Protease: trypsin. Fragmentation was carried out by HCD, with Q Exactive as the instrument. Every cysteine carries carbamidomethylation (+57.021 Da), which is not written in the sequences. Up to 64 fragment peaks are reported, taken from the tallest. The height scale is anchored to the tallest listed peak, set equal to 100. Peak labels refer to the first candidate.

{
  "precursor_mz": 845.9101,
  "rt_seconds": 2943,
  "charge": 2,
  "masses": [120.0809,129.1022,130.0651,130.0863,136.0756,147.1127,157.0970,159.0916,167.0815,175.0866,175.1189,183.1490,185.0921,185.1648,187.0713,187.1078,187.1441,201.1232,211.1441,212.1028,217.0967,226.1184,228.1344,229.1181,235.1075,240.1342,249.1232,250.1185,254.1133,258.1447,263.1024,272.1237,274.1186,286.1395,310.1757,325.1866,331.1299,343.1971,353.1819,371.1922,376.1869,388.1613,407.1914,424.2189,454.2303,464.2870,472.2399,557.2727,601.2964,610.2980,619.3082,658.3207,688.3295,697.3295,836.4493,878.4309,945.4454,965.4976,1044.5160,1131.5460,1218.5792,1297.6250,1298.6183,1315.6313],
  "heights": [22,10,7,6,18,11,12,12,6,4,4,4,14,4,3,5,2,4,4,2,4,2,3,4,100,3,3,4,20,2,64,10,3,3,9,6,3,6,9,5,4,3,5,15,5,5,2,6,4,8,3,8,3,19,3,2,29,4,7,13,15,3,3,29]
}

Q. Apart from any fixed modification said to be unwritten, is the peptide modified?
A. No, none.

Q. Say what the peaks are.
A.
* 120.0809 = F immonium
* 129.1022 = y1-H2O
* 130.0863 = y1-NH3
* 136.0756 = Y immonium
* 147.1127 = y1
* 157.0970 = internal PS-CO
* 159.0916 = W immonium
* 167.0815 = internal PS-H2O
* 183.1490 = internal LP-CO
* 185.0921 = internal PS
* 187.1078 = internal SV
* 201.1232 = internal VT
* 211.1441 = internal LP
* 235.1075 = a2
* 249.1232 = internal TF
* 254.1133 = internal PSS-H2O
* 263.1024 = b2
* 272.1237 = internal PSS
* 274.1186 = internal SW
* 310.1757 = y2
* 371.1922 = internal PSSV
* 376.1869 = b3
* 388.1613 = internal SWN
* 407.1914 = y3-NH3
* 424.2189 = y3
* 472.2399 = internal PSSVT
* 557.2727 = y9-H2O++
* 610.2980 = y4
* 619.3082 = internal PSSVTF
* 658.3207 = y11++
* 697.3295 = y5
* 945.4454 = y7
* 1044.5160 = y8
* 1131.5460 = y9
* 1218.5792 = y10
* 1297.6250 = y11-H2O
* 1298.6183 = y11-H2O isotope
* 1315.6313 = y11

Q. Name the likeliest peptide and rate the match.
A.
1. DFLPSSVTFSWNYK: 99%

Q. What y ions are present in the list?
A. y1, y2, y3, y4, y5, y7, y8, y9, y10 and y11.

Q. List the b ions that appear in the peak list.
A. b2 and b3.

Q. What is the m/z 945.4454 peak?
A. m/z 945.4454 is labelled y7, which refers to the last 7 residues (TFSWNYK), charge 1+.

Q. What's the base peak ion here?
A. m/z 235.1075: a2, the first 2 residues (DF), charge 1+, minus CO.